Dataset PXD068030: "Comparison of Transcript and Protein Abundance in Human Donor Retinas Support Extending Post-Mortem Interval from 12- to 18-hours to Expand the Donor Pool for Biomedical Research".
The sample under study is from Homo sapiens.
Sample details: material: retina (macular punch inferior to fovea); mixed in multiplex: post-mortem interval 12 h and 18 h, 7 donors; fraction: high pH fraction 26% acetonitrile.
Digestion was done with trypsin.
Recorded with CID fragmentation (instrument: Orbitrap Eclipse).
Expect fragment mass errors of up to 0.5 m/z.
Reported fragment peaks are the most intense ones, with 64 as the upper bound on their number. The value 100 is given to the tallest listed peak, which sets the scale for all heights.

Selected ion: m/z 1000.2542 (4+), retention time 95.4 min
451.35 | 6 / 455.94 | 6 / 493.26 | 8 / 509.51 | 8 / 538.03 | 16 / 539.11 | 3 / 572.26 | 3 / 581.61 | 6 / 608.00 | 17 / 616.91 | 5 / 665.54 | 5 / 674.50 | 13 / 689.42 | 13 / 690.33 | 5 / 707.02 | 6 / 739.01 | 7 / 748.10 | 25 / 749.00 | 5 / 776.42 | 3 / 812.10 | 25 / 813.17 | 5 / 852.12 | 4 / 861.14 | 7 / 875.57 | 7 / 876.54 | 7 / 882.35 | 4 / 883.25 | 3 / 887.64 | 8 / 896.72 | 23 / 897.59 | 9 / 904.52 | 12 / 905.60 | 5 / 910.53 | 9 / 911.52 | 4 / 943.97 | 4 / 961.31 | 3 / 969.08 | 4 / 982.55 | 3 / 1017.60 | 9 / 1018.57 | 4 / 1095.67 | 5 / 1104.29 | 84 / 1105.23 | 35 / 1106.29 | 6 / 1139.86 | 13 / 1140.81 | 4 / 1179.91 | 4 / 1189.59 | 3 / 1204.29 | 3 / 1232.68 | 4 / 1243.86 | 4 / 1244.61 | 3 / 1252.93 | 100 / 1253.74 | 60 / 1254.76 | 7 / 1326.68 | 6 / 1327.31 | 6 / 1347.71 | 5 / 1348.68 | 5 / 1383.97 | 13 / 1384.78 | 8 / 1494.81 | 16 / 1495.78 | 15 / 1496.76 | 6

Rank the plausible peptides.
- (+304.21)-STPVSQLGSADFPEAPDPFQPLGADSGDPFQSK(+304.21)	almost certain

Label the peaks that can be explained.
451.35 = y1 | 455.94 = y5++ | 493.26 = b2 | 509.51 = b7++ | 538.03 = b8++ | 674.50 = b11++ | 689.42 = b4 | 690.33 = b4 iso1 | 707.02 = y11++ | 748.10 = b12++ | 776.42 = b5 | 812.10 = y13++ | 896.72 = b15++ | 904.52 = b6 | 905.60 = b6 iso1 | 910.53 = y5 | 911.52 = y5 iso1 | 1017.60 = b7 | 1018.57 = b7 iso1 | 1104.29 = y18++ | 1139.86 = y19++ | 1204.29 = y20++ | 1232.68 = b10 | 1252.93 = y21++ | 1347.71 = b11 | 1348.68 = b24-H2O++ | 1383.97 = y23++ | 1494.81 = b12 | 1495.78 = b12 iso1

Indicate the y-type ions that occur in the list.
y1, y5, y11, y13, y18, y19, y20, y21 and y23.

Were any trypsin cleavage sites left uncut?
No, none.

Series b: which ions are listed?
b2, b4, b5, b6, b7, b8, b10, b11, b12 and b15.

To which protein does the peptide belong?
Epidermal growth factor receptor substrate 15-like 1 (EPS15L1, Q9UBC2), residues 796 to 828.